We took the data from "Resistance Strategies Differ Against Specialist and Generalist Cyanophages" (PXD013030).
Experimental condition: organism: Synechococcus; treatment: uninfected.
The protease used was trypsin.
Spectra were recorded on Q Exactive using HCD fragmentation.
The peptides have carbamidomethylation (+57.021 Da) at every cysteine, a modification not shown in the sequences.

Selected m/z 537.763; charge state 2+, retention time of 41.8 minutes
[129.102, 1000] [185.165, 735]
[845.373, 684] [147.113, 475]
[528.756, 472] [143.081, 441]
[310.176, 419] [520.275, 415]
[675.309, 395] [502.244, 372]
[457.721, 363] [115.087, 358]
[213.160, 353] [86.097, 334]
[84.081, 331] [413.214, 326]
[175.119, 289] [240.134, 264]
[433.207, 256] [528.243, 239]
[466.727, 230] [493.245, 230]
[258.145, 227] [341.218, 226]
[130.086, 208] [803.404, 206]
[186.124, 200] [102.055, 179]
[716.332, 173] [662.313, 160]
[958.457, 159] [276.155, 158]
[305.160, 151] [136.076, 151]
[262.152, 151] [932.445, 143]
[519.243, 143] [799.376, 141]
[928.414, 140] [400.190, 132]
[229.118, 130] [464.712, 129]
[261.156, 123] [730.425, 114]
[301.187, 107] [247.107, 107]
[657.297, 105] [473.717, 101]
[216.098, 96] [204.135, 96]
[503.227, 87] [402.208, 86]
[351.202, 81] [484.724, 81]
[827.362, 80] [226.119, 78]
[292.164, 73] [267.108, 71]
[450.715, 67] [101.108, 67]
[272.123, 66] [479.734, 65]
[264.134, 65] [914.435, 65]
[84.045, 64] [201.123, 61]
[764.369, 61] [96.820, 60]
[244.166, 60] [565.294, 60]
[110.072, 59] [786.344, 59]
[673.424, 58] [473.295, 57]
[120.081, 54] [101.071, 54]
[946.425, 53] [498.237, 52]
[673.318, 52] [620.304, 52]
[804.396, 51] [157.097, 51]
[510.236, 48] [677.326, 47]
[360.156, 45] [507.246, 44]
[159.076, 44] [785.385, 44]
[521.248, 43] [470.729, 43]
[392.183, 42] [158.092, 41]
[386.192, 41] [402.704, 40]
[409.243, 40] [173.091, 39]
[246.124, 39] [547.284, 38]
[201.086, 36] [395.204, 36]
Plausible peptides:
  AAEKFDHEK (99%)
Explained intensity: 48%
Cleavages seen: 8 of 8
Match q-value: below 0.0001
Precursor neutral mass: 1073.511 Da
What each peak is: Imm-E-H2O at 84.045, Imm-K-NH3 at 84.081, Imm-K at 101.108, Imm-E at 102.055, Imm-H at 110.072, a2 at 115.087, Imm-F at 120.081, y1-H2O at 129.102, y1-NH3 at 130.086, b2 at 143.081, y1 at 147.113, y2-H2O at 258.145, b3 at 272.123, y2 at 276.155, y3-H2O at 395.204, b7^2 at 400.190, y6^2 at 402.208, y3 at 413.214, y7-H2O^2 at 457.721, b8^2 at 464.712, y7^2 at 466.727, y8-H2O^2 at 493.245, y8^2 at 502.244, y4 at 528.243, parent-H2O^2 at 528.756, b5 at 547.284, y5-H2O at 657.297, b6 at 662.313, y5 at 675.309, b7 at 799.376, y6 at 803.404, y7-H2O at 914.435, b8 at 928.414, y7 at 932.445